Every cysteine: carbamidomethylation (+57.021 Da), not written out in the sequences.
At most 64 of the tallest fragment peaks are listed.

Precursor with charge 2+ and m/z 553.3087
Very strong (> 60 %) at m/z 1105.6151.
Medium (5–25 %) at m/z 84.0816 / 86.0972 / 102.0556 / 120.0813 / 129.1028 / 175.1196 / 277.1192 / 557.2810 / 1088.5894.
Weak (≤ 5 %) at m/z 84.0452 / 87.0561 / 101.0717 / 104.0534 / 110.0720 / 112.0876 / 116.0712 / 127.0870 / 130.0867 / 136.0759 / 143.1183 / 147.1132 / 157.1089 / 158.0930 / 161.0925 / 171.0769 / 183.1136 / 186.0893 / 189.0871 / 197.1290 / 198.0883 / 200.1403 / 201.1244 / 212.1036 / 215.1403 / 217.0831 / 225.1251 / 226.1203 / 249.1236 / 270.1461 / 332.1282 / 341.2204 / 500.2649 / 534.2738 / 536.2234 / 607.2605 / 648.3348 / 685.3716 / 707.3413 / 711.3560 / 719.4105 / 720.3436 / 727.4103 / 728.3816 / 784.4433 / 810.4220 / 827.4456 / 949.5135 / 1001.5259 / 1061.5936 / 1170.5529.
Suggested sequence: RTELVQGFR
Confidence: 90%
PTMs: none; Molecular formula: C48H80N16O14; Theoretical neutral mass: 1104.6040 Da; Precursor error: -1.0 ppm; Intensity explained: 54%; Bond coverage: 5 of 8; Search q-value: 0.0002; Organism: Enterobacter cloacae; Observed mass: 1104.603 Da; Stretches of unproven order: T2-E3, L4-Q6
Annotated peaks: 84.0452 (imm E-18) | 86.0972 (imm L/I) | 101.0717 (imm Q) | 102.0556 (imm E) | 112.0876 (imm R-17) | 120.0813 (imm F) | 157.1089 (y1-18) | 158.0930 (y1-17) | 175.1196 (y1) | 719.4105 (y6) | 727.4103 (b6) | 784.4433 (b7) | 949.5135 (y8) | 1105.6151 (prec)

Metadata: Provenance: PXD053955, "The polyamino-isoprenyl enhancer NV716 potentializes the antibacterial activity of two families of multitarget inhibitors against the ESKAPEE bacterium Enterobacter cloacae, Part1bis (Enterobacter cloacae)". The sample originates from Enterobacter cloacae. The sample: strain: ATCC 23355; material: cell lysate; extract: streptavidin enrichment of click-labelled proteins. Enzymatic digestion was performed using trypsin. MS instrument: Q Exactive Plus. These are deconvoluted peaks, so an ion of higher charge, the precursor included, can appear at its 1+ m/z.